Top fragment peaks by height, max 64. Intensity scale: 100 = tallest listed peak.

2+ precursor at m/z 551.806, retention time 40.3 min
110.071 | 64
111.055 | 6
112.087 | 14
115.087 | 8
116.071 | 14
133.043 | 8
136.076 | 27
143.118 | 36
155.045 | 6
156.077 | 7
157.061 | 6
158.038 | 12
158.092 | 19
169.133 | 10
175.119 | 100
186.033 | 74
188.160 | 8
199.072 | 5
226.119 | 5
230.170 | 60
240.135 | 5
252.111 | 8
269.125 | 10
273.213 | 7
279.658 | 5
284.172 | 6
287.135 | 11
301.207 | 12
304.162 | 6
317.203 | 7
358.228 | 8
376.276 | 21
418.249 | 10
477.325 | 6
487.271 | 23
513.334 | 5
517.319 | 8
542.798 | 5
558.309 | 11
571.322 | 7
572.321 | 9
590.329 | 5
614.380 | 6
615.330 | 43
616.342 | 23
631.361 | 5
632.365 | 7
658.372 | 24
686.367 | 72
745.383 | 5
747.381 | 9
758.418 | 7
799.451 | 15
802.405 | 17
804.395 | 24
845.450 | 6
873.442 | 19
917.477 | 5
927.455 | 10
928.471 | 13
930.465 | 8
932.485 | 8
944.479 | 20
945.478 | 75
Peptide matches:
#1 (+229.16)-AGEAGAIER	99%
Calculated mass: 1101.5981 Da | Explained intensity: 43% | Backbone bonds with an ion: 8 of 8 | Protein: Chaperone Ric-8B (RIC8B, Q9NVN3) | Protein's organism: Homo sapiens | Neutral mass: 1101.597 Da
Fragment matches: y1 at 175.119, y2 at 304.162, y6 at 616.342, y7 at 745.383, y8 at 802.405, b1 at 301.207, b2 at 358.228, b3 at 487.271, b4 at 558.309, b5 at 615.330, b6 at 686.367, b7 at 799.451, y1-NH3 at 158.092, y2-NH3 at 287.135, a1 at 273.213, a6 at 658.372, p-H2O++ at 542.798, R-NH3 immonium at 112.087, intact tag at 230.170

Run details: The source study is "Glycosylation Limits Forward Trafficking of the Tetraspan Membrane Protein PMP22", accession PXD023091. organism=Homo sapiens. Recorded for this sample: strain: HEK293; material: cell lysate; treatment: anti-myc co-immunoprecipitation (PMP22 bait); extract: anti-myc immunoprecipitate; method: TMT 6-plex, MudPIT LC-MS/MS. Digestion was done with trypsin. Fragmentation used: HCD.